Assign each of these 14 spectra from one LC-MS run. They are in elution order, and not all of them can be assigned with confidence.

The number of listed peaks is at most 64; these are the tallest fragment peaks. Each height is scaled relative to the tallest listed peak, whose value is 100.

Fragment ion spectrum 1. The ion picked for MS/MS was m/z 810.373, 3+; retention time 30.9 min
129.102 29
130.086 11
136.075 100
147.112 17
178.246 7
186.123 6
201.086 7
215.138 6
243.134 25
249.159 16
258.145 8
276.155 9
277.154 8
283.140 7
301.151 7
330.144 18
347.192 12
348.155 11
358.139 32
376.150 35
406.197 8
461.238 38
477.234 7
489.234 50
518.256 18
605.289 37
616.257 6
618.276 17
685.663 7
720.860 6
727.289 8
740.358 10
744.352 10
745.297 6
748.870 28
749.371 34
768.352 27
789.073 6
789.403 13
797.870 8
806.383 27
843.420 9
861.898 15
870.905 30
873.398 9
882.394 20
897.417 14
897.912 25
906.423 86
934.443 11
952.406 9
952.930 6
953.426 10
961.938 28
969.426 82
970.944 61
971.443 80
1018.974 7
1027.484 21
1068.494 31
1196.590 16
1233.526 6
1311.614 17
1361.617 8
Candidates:
1) ETYLEAEN[Ammonia-loss]GKDKVSNYSGNAEK (leaning, 70%)
Assigned peaks:
129.102 29 y1-H2O
130.086 11 y1-NH3
136.075 100 imm(Y)
147.112 17 y1
178.246 7 unknown
186.123 6 int GK
201.086 7 int EA
215.138 6 int LE-CO
243.134 25 int LE
249.159 16 int YL-CO
258.145 8 y2-H2O
276.155 9 y2
277.154 8 int YL
283.140 7 int N[Ammonia-loss]GK
301.151 7 int GKD
330.144 18 unknown
347.192 12 y3
348.155 11 unknown
358.139 32 unknown
376.150 35 b3-H2O
406.197 8 int YLE
461.238 38 y4
477.234 7 int YLEA
489.234 50 b4-H2O
518.256 18 y5
605.289 37 y6
616.257 6 unknown
618.276 17 b5-H2O
685.663 7 unknown
720.860 6 unknown
727.289 8 unknown
740.358 10 y14-NH3 2+
744.352 10 unknown
745.297 6 unknown
748.870 28 y14 2+
749.371 34 y14 2+ isotope
768.352 27 y7
789.073 6 unknown
789.403 13 unknown
797.870 8 unknown
806.383 27 unknown
843.420 9 unknown
861.898 15 y16 2+
870.905 30 unknown
873.398 9 unknown
882.394 20 y8
897.417 14 y17 2+
897.912 25 y17 2+ isotope
906.423 86 unknown
934.443 11 unknown
952.406 9 y9-NH3
952.930 6 y18-H2O 2+
953.426 10 y18-NH3 2+
961.938 28 y18 2+
969.426 82 y9
970.944 61 unknown
971.443 80 unknown
1018.974 7 unknown
1027.484 21 unknown
1068.494 31 y10
1196.590 16 y11
1233.526 6 b11
1311.614 17 y12
1361.617 8 b12

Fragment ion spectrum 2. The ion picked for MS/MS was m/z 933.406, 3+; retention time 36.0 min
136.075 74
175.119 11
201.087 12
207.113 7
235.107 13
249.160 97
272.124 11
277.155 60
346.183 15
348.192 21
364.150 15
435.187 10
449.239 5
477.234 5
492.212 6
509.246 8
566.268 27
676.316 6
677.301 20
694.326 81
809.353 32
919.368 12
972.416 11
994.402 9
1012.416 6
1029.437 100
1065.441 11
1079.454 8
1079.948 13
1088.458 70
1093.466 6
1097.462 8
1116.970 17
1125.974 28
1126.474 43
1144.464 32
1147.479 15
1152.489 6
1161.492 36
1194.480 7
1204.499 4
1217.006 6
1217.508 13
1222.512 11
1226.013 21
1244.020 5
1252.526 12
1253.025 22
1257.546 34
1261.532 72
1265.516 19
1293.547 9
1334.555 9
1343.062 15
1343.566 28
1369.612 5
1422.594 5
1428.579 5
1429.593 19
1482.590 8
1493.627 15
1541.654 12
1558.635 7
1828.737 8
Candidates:
1) IYAEAGW[Oxidation]NRYEGDLDGYDQGYGNR (leaning, 70%)
Assigned peaks:
136.075 74 imm(Y)
175.119 11 y1
201.087 12 int AE
207.113 7 int YA-CO
235.107 13 int YA
249.160 97 a2
272.124 11 int AEA
277.155 60 b2
346.183 15 y3
348.192 21 b3
364.150 15 int YAE
435.187 10 int YAEA
449.239 5 a4
477.234 5 b4
492.212 6 unknown
509.246 8 y4
566.268 27 y5
676.316 6 unknown
677.301 20 y6-NH3
694.326 81 y6
809.353 32 y7
919.368 12 unknown
972.416 11 y8
994.402 9 unknown
1012.416 6 y9-NH3
1029.437 100 y9
1065.441 11 unknown
1079.454 8 unknown
1079.948 13 unknown
1088.458 70 y18-H2O 2+
1093.466 6 unknown
1097.462 8 y18 2+
1116.970 17 b19 2+
1125.974 28 y19 2+
1126.474 43 y19 2+ isotope
1144.464 32 y10
1147.479 15 unknown
1152.489 6 y20-H2O 2+
1161.492 36 y20 2+
1194.480 7 unknown
1204.499 4 unknown
1217.006 6 y21-H2O 2+
1217.508 13 y21-NH3 2+
1222.512 11 unknown
1226.013 21 y21 2+
1244.020 5 unknown
1252.526 12 y22-H2O 2+
1253.025 22 y22-NH3 2+
1257.546 34 y11
1261.532 72 y22 2+
1265.516 19 unknown
1293.547 9 unknown
1334.555 9 y23-NH3 2+
1343.062 15 y23 2+
1343.566 28 y23 2+ isotope
1369.612 5 b11
1422.594 5 unknown
1428.579 5 unknown
1429.593 19 y13
1482.590 8 unknown
1493.627 15 unknown
1541.654 12 b13
1558.635 7 y14
1828.737 8 unknown

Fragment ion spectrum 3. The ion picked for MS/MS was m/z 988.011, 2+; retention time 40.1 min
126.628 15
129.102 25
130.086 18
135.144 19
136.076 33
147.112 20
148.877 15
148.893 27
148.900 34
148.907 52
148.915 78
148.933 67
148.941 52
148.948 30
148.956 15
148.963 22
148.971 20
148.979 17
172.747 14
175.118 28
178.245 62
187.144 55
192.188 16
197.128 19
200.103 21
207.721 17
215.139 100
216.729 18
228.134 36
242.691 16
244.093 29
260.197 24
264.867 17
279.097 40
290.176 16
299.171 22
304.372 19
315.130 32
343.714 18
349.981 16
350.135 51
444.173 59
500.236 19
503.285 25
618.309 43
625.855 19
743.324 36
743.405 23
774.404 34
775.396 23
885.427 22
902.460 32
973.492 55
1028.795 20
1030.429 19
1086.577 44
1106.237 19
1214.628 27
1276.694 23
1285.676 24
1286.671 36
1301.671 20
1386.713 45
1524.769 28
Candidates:
1) TLVQM[Oxidation]TAQLAQK[Formyl]DNELK (fairly confident, 90%)
Chemical formula: C83H143N23O30S; Bond coverage: 12 of 16
Assigned peaks:
126.628 15 unknown
129.102 25 y1-H2O
130.086 18 y1-NH3
135.144 19 unknown
136.076 33 unknown
147.112 20 y1
148.877 15 unknown
148.893 27 unknown
148.900 34 unknown
148.907 52 unknown
148.915 78 unknown
148.933 67 unknown
148.941 52 unknown
148.948 30 unknown
148.956 15 unknown
148.963 22 unknown
148.971 20 unknown
148.979 17 unknown
172.747 14 unknown
175.118 28 unknown
178.245 62 unknown
187.144 55 a2
192.188 16 unknown
197.128 19 b2-H2O
200.103 21 unknown
207.721 17 unknown
215.139 100 b2
216.729 18 unknown
228.134 36 unknown
242.691 16 unknown
244.093 29 unknown
260.197 24 y2
264.867 17 unknown
279.097 40 unknown
290.176 16 unknown
299.171 22 unknown
304.372 19 unknown
315.130 32 unknown
343.714 18 unknown
349.981 16 unknown
350.135 51 unknown
444.173 59 unknown
500.236 19 unknown
503.285 25 y4
618.309 43 y5
625.855 19 unknown
743.324 36 unknown
743.405 23 unknown
774.404 34 y6
775.396 23 unknown
885.427 22 y7-NH3
902.460 32 y7
973.492 55 y8
1028.795 20 unknown
1030.429 19 unknown
1086.577 44 y9
1106.237 19 unknown
1214.628 27 y10
1276.694 23 unknown
1285.676 24 y11
1286.671 36 y11 isotope
1301.671 20 unknown
1386.713 45 y12
1524.769 28 unknown

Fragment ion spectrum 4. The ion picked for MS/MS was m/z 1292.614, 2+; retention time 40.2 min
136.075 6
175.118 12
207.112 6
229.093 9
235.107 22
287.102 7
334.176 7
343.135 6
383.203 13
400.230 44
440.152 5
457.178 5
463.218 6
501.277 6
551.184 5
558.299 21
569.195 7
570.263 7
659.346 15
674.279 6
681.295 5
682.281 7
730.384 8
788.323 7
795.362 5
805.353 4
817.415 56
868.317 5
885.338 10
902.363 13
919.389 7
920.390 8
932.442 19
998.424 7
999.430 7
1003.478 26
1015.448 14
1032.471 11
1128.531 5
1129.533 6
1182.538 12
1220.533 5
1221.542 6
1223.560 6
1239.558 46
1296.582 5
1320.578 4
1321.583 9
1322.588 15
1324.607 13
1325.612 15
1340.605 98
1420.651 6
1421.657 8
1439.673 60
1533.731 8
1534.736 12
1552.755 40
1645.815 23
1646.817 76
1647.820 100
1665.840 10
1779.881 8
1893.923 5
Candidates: no confident match

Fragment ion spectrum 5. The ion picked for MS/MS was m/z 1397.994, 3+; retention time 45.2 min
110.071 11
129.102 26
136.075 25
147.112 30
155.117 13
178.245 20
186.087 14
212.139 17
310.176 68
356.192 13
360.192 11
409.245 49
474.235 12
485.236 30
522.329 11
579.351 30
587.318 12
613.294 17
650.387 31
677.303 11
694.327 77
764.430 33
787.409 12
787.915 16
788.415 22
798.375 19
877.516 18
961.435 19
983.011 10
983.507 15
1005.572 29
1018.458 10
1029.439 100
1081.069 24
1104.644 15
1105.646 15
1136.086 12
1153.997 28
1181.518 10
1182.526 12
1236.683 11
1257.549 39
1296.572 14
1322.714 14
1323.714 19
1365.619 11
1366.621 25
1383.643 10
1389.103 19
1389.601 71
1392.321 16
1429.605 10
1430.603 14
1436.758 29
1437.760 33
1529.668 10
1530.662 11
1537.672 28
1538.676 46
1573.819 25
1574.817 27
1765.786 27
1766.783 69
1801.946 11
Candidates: no peptide assigned

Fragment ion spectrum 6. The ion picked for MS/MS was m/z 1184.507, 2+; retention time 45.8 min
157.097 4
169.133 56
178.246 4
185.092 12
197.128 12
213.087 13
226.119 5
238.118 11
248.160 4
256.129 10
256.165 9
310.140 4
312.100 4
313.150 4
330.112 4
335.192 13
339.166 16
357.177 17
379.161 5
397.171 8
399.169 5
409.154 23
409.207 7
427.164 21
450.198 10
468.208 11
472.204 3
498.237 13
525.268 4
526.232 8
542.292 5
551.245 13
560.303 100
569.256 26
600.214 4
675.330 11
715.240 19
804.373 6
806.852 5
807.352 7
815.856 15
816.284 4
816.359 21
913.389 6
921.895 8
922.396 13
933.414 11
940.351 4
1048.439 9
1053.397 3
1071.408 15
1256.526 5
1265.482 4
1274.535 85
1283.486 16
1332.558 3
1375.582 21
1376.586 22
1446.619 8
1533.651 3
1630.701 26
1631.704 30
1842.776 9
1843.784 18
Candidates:
1) C[Pyro-carbamidomethyl]VSPVPDPSATPEDEEDPQSTK (leaning, 70%)
Assigned peaks:
157.097 4 int SP-CO
169.133 56 int PV-CO
178.246 4 unknown
185.092 12 int SP
197.128 12 int PV
213.087 13 int PD
226.119 5 int PQ
238.118 11 int PSA-H2O
248.160 4 y2
256.129 10 int PSA
256.165 9 unknown
310.140 4 int PDP
312.100 4 b3-H2O
313.150 4 int PQS
330.112 4 b3
335.192 13 y3
339.166 16 unknown
357.177 17 int PSAT
379.161 5 unknown
397.171 8 int PDPS
399.169 5 a4
409.154 23 b4-H2O
409.207 7 int PVPD
427.164 21 b4
450.198 10 unknown
468.208 11 int PDPSA
472.204 3 unknown
498.237 13 a5
525.268 4 unknown
526.232 8 b5
542.292 5 y5-H2O
551.245 13 unknown
560.303 100 y5
569.256 26 int PDPSAT
600.214 4 int PEDEE
675.330 11 y6
715.240 19 int PEDEED
804.373 6 y7
806.852 5 y15-H2O 2+
807.352 7 y15-H2O 2+ isotope
815.856 15 y15 2+
816.284 4 unknown
816.359 21 y15 2+ isotope
913.389 6 y17-NH3 2+
921.895 8 y17 2+
922.396 13 b9
933.414 11 y8
940.351 4 unknown
1048.439 9 y9
1053.397 3 unknown
1071.408 15 unknown
1256.526 5 y11-H2O
1265.482 4 unknown
1274.535 85 y11
1283.486 16 unknown
1332.558 3 unknown
1375.582 21 y12
1376.586 22 y12 isotope
1446.619 8 y13
1533.651 3 y14
1630.701 26 y15
1631.704 30 y15 isotope
1842.776 9 y17
1843.784 18 y17 isotope

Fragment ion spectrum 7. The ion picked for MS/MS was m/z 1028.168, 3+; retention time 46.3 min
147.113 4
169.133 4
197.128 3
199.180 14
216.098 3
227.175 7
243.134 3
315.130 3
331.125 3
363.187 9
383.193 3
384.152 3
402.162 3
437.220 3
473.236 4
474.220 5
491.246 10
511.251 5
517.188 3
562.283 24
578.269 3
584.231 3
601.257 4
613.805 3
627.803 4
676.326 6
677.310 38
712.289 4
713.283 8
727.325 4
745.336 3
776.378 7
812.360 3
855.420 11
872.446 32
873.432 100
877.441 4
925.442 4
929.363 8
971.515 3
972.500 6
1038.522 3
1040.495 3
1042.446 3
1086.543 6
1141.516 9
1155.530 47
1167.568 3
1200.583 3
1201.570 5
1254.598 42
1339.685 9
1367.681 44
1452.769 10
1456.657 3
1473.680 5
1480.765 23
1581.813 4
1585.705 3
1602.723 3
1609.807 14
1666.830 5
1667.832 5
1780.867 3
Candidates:
1) IITDYRDYDVLIEGNTDNVPVN[Deamidated]AQSEK (fairly confident, 95%)
Chemical formula: C133H208N34O50; Bond coverage: 20 of 26
Assigned peaks:
147.113 4 y1
169.133 4 int VP-CO
197.128 3 int VP
199.180 14 a2
216.098 3 int NT
227.175 7 b2
243.134 3 int IE
315.130 3 int N[Deamidated]AQ
331.125 3 int NTD
363.187 9 y3
383.193 3 int PVN[Deamidated]A
384.152 3 unknown
402.162 3 int EGNT
437.220 3 y8 2+
473.236 4 y4-H2O
474.220 5 y4-NH3
491.246 10 y4
511.251 5 int PVN[Deamidated]AQ
517.188 3 unknown
562.283 24 y5
578.269 3 b9 2+
584.231 3 unknown
601.257 4 unknown
613.805 3 unknown
627.803 4 b10 2+
676.326 6 unknown
677.310 38 y6
712.289 4 unknown
713.283 8 unknown
727.325 4 unknown
745.336 3 unknown
776.378 7 y7
812.360 3 unknown
855.420 11 y8-H2O
872.446 32 unknown
873.432 100 y8
877.441 4 b7
925.442 4 unknown
929.363 8 unknown
971.515 3 unknown
972.500 6 y9
1038.522 3 unknown
1040.495 3 b8
1042.446 3 unknown
1086.543 6 y10
1141.516 9 unknown
1155.530 47 b9
1167.568 3 unknown
1200.583 3 unknown
1201.570 5 y11
1254.598 42 b10
1339.685 9 a11
1367.681 44 b11
1452.769 10 a12
1456.657 3 y14-NH3
1473.680 5 y14
1480.765 23 b12
1581.813 4 a13
1585.705 3 y15-NH3
1602.723 3 y15
1609.807 14 b13
1666.830 5 b14
1667.832 5 b14 isotope
1780.867 3 b15

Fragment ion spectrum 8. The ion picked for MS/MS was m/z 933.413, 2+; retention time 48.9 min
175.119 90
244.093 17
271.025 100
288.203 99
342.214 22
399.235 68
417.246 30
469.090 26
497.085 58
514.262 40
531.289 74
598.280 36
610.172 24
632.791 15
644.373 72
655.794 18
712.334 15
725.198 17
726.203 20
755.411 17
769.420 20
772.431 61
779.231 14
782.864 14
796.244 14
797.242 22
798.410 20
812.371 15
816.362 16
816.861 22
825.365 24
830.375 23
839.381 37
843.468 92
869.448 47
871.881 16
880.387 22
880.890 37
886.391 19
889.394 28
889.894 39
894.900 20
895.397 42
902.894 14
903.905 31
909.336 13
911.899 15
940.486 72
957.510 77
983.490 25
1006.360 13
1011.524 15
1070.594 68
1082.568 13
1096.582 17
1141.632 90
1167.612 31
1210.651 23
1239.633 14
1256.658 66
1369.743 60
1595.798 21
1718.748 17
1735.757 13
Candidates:
1) DQAEIDALNAQINELR with an iron(III) ion in place of three protons (+52.911 Da) (unlocalised) (fairly confident, 90%)
Assigned peaks:
175.119 90 y1
244.093 17 b2
271.025 100 unknown
288.203 99 y2
342.214 22 unknown
399.235 68 y3-H2O
417.246 30 y3
469.090 26 a4
497.085 58 b4
514.262 40 y4-NH3
531.289 74 y4
598.280 36 unknown
610.172 24 b5
632.791 15 unknown
644.373 72 y5
655.794 18 unknown
712.334 15 unknown
725.198 17 b6
726.203 20 unknown
755.411 17 y6-NH3
769.420 20 unknown
772.431 61 y6
779.231 14 unknown
782.864 14 unknown
796.244 14 unknown
797.242 22 unknown
798.410 20 unknown
812.371 15 unknown
816.362 16 unknown
816.861 22 unknown
825.365 24 unknown
830.375 23 unknown
839.381 37 unknown
843.468 92 y7
869.448 47 unknown
871.881 16 unknown
880.387 22 unknown
880.890 37 unknown
886.391 19 unknown
889.394 28 unknown
889.894 39 unknown
894.900 20 unknown
895.397 42 unknown
902.894 14 unknown
903.905 31 unknown
909.336 13 unknown
911.899 15 unknown
940.486 72 y8-NH3
957.510 77 y8
983.490 25 unknown
1006.360 13 unknown
1011.524 15 unknown
1070.594 68 y9
1082.568 13 unknown
1096.582 17 unknown
1141.632 90 y10
1167.612 31 unknown
1210.651 23 unknown
1239.633 14 y11-NH3
1256.658 66 y11
1369.743 60 y12
1595.798 21 unknown
1718.748 17 unknown
1735.757 13 unknown

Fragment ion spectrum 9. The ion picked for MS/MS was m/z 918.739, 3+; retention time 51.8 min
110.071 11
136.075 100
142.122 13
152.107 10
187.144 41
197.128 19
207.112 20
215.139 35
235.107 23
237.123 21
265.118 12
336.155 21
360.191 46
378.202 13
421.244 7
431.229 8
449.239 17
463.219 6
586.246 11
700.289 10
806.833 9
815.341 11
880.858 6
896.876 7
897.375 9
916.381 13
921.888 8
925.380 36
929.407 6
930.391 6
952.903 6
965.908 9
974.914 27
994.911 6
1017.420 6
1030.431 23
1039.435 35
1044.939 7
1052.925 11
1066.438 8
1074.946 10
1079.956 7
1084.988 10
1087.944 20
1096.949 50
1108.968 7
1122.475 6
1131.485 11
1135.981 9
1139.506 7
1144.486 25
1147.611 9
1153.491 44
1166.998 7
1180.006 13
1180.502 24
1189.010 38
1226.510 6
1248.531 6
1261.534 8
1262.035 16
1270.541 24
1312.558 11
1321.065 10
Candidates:
1) LTYALDEVGYSIAQTYEVNHTEEA and a calcium ion in place of two protons (+37.947 Da), position not fixed by the fragments (fairly confident, 90%)
Assigned peaks:
110.071 11 imm(H)
136.075 100 imm(Y)
142.122 13 unknown
152.107 10 unknown
187.144 41 a2
197.128 19 b2-H2O
207.112 20 int YA-CO
215.139 35 b2
235.107 23 int YA
237.123 21 int TY-CO
265.118 12 int TY
336.155 21 int TYA
360.191 46 b3-H2O
378.202 13 b3
421.244 7 a4
431.229 8 b4-H2O
449.239 17 b4
463.219 6 int YALD
586.246 11 y5
700.289 10 y6
806.833 9 unknown
815.341 11 y14 2+
880.858 6 unknown
896.876 7 y15 2+
897.375 9 y15 2+ isotope
916.381 13 y16-H2O 2+
921.888 8 unknown
925.380 36 y16 2+
929.407 6 unknown
930.391 6 unknown
952.903 6 unknown
965.908 9 y17-H2O 2+
974.914 27 y17 2+
994.911 6 unknown
1017.420 6 unknown
1030.431 23 y18-H2O 2+
1039.435 35 y18 2+
1044.939 7 unknown
1052.925 11 unknown
1066.438 8 unknown
1074.946 10 unknown
1079.956 7 unknown
1084.988 10 unknown
1087.944 20 y19-H2O 2+
1096.949 50 y19 2+
1108.968 7 unknown
1122.475 6 unknown
1131.485 11 unknown
1135.981 9 unknown
1139.506 7 unknown
1144.486 25 y20-H2O 2+
1147.611 9 unknown
1153.491 44 y20 2+
1166.998 7 unknown
1180.006 13 y21-H2O 2+
1180.502 24 y21-NH3 2+
1189.010 38 y21 2+
1226.510 6 unknown
1248.531 6 unknown
1261.534 8 y22-H2O 2+
1262.035 16 y22-NH3 2+
1270.541 24 y22 2+
1312.558 11 y23-NH3 2+
1321.065 10 y23 2+

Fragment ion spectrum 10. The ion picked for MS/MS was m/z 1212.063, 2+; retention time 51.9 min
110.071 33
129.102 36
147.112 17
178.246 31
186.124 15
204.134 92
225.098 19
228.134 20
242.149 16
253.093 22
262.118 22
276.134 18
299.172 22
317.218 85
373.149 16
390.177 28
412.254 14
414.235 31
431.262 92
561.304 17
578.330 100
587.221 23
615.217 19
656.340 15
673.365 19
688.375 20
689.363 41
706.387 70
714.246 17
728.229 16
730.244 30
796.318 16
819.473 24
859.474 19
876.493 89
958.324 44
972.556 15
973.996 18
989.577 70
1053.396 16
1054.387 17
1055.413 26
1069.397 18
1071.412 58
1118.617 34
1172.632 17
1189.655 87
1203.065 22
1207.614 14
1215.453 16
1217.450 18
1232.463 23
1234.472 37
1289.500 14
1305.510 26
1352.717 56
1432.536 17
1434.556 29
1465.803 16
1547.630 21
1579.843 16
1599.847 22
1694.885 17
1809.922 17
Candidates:
1) GW[Dioxidation]DSHDNNLYAELGLQFNLGK (fairly confident, 85%)
Chemical formula: C107H155N29O36; Bond coverage: 16 of 20
Assigned peaks:
110.071 33 imm(H)
129.102 36 y1-H2O
147.112 17 y1
178.246 31 unknown
186.124 15 y2-H2O
204.134 92 y2
225.098 19 int SH
228.134 20 int NL
242.149 16 int LQ
253.093 22 int HD
262.118 22 int FN
276.134 18 int QF
299.172 22 int GLQ
317.218 85 y3
373.149 16 unknown
390.177 28 int QFN
412.254 14 int LGLQ
414.235 31 y4-NH3
431.262 92 y4
561.304 17 y5-NH3
578.330 100 y5
587.221 23 a5
615.217 19 b5
656.340 15 unknown
673.365 19 unknown
688.375 20 unknown
689.363 41 y6-NH3
706.387 70 y6
714.246 17 unknown
728.229 16 unknown
730.244 30 b6
796.318 16 unknown
819.473 24 y7
859.474 19 y8-NH3
876.493 89 y8
958.324 44 b8
972.556 15 y9-NH3
973.996 18 unknown
989.577 70 y9
1053.396 16 b9-H2O
1054.387 17 b9-NH3
1055.413 26 unknown
1069.397 18 unknown
1071.412 58 b9
1118.617 34 y10
1172.632 17 y11-NH3
1189.655 87 y11
1203.065 22 precursor-H2O 2+
1207.614 14 unknown
1215.453 16 unknown
1217.450 18 b10-NH3
1232.463 23 unknown
1234.472 37 b10
1289.500 14 unknown
1305.510 26 b11
1352.717 56 y12
1432.536 17 unknown
1434.556 29 b12
1465.803 16 y13
1547.630 21 b13
1579.843 16 y14
1599.847 22 unknown
1694.885 17 unknown
1809.922 17 unknown

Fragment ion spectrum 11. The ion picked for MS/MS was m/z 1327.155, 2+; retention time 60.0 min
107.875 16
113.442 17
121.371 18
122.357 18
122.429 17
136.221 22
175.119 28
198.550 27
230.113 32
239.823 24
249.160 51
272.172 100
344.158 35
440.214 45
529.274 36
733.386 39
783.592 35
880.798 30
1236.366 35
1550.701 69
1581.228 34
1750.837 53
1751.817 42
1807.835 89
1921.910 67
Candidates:
1) YINTQLLGTVN[Ammonia-loss]LSNWFGGYAGEPR (doubtful, 20%)
2) YINTQLLGTVNLSN[Ammonia-loss]WFGGYAGEPR (doubtful, 20%)
The peaks do not settle the modification site.
Assigned peaks (first sequence):
107.875 16 unknown
113.442 17 unknown
121.371 18 unknown
122.357 18 unknown
122.429 17 unknown
136.221 22 unknown
175.119 28 y1
198.550 27 unknown
230.113 32 int TQ
239.823 24 unknown
249.160 51 a2
272.172 100 y2
344.158 35 int NTQ
440.214 45 unknown
529.274 36 y5
733.386 39 b6
783.592 35 unknown
880.798 30 unknown
1236.366 35 unknown
1550.701 69 y14
1581.228 34 unknown
1750.837 53 unknown
1751.817 42 unknown
1807.835 89 y17
1921.910 67 unknown

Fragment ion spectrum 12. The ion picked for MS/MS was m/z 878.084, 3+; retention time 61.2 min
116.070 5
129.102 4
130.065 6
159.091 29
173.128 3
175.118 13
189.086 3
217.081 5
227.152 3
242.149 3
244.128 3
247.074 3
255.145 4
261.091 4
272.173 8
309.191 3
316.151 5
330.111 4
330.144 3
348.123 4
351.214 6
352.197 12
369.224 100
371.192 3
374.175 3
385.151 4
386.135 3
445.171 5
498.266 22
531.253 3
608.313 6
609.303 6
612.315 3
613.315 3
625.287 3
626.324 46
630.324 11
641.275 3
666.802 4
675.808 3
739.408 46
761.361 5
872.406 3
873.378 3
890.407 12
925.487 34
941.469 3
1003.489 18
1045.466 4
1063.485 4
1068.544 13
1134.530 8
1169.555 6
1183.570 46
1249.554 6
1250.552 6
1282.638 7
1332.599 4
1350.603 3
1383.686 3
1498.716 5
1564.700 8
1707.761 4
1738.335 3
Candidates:
1) WTDKVMELMDTVDE[Methyl]WIQEPPR (fairly confident, 90%)
Chemical formula: C117H178N28O37S2; Bond coverage: 17 of 20
Assigned peaks:
116.070 5 unknown
129.102 4 unknown
130.065 6 unknown
159.091 29 imm(W)
173.128 3 unknown
175.118 13 y1
189.086 3 int TD-CO
217.081 5 int TD
227.152 3 unknown
242.149 3 int IQ
244.128 3 int DK
247.074 3 int MD
255.145 4 y2-NH3
261.091 4 int ME
272.173 8 y2
309.191 3 unknown
316.151 5 int DTV
330.111 4 int MDT-H2O
330.144 3 int E[Methyl]W
348.123 4 int MDT
351.214 6 y3-H2O
352.197 12 y3-NH3
369.224 100 y3
371.192 3 int IQE
374.175 3 int MEL
385.151 4 b3-H2O
386.135 3 unknown
445.171 5 int DE[Methyl]W
498.266 22 y4
531.253 3 b4
608.313 6 y5-H2O
609.303 6 y5-NH3
612.315 3 b5-H2O
613.315 3 unknown
625.287 3 b10 2+
626.324 46 y5
630.324 11 b5
641.275 3 unknown
666.802 4 b11-H2O 2+
675.808 3 b11 2+
739.408 46 y6
761.361 5 b6
872.406 3 precursor-NH3 3+
873.378 3 b7-NH3
890.407 12 b7
925.487 34 y7
941.469 3 unknown
1003.489 18 b8
1045.466 4 unknown
1063.485 4 unknown
1068.544 13 y8
1134.530 8 b9
1169.555 6 unknown
1183.570 46 y9
1249.554 6 b10
1250.552 6 b10 isotope
1282.638 7 y10
1332.599 4 b11-H2O
1350.603 3 b11
1383.686 3 y11
1498.716 5 y12
1564.700 8 b13
1707.761 4 b14
1738.335 3 unknown

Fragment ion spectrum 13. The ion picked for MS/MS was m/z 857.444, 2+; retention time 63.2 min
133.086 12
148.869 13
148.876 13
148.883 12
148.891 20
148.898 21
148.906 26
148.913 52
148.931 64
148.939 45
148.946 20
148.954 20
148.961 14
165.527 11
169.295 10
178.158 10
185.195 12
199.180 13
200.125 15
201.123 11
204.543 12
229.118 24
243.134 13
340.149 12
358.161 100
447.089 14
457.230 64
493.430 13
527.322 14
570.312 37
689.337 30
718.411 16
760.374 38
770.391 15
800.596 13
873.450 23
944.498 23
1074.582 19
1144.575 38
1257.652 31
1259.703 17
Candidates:
1) [Formyl]-SLEVIEAALAGFNHSK (tentative, 60%)
2) S[Formyl]LEVIEAALAGFNHSK (doubtful, 25%)
The peaks do not settle the modification site.
Assigned peaks (first sequence):
133.086 12 unknown
148.869 13 unknown
148.876 13 unknown
148.883 12 unknown
148.891 20 unknown
148.898 21 unknown
148.906 26 unknown
148.913 52 unknown
148.931 64 unknown
148.939 45 unknown
148.946 20 unknown
148.954 20 unknown
148.961 14 unknown
165.527 11 unknown
169.295 10 unknown
178.158 10 unknown
185.195 12 unknown
199.180 13 unknown
200.125 15 unknown
201.123 11 a2
204.543 12 unknown
229.118 24 b2
243.134 13 int LE
340.149 12 b3-H2O
358.161 100 b3
447.089 14 unknown
457.230 64 b4
493.430 13 unknown
527.322 14 unknown
570.312 37 b5
689.337 30 y6
718.411 16 unknown
760.374 38 y7
770.391 15 b7
800.596 13 unknown
873.450 23 y8
944.498 23 y9
1074.582 19 unknown
1144.575 38 y11
1257.652 31 y12
1259.703 17 unknown

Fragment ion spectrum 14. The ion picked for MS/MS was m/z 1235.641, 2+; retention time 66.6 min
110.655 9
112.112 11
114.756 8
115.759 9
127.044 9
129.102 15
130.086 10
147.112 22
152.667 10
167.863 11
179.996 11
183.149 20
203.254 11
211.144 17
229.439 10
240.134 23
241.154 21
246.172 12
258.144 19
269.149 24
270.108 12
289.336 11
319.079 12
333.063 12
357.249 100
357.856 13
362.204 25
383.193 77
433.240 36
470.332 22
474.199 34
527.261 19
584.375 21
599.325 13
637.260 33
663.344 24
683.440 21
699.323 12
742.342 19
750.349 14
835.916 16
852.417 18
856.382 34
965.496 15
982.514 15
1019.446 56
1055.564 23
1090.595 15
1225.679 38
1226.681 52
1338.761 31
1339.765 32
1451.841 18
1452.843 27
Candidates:
1) [Delta:H(2)C(2)]-LENPFDNYIIGLDEGAVNIPLK (tentative, 45%)
2) [Delta:H(2)C(2)]-LENPFDNYILGLDEGAVNIPLK (tentative, 45%)
These differ only by I and L, which have the same mass.
Assigned peaks (first sequence):
110.655 9 unknown
112.112 11 a1
114.756 8 unknown
115.759 9 unknown
127.044 9 unknown
129.102 15 y1-H2O
130.086 10 y1-NH3
147.112 22 y1
152.667 10 unknown
167.863 11 unknown
179.996 11 unknown
183.149 20 int IP-CO
203.254 11 unknown
211.144 17 int IP
229.439 10 unknown
240.134 23 unknown
241.154 21 a2
246.172 12 unknown
258.144 19 unknown
269.149 24 b2
270.108 12 unknown
289.336 11 unknown
319.079 12 unknown
333.063 12 unknown
357.249 100 y3
357.856 13 unknown
362.204 25 unknown
383.193 77 b3
433.240 36 unknown
470.332 22 y4
474.199 34 int NPFD
527.261 19 unknown
584.375 21 y5
599.325 13 unknown
637.260 33 int PFDNY
663.344 24 unknown
683.440 21 y6
699.323 12 unknown
742.342 19 b6
750.349 14 int PFDNYI
835.916 16 unknown
852.417 18 unknown
856.382 34 b7
965.496 15 unknown
982.514 15 unknown
1019.446 56 b8
1055.564 23 y10
1090.595 15 unknown
1225.679 38 y12
1226.681 52 y12 isotope
1338.761 31 y13
1339.765 32 y13 isotope
1451.841 18 y14
1452.843 27 y14 isotope

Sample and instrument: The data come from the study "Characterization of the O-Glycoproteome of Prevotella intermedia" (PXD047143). The biological material was derived from Prevotella intermedia ATCC 25611 = DSM 20706. Conditions of this sample: strain: ATCC 25611. Protease for the digest: trypsin. Instrument used: Orbitrap Fusion Lumos.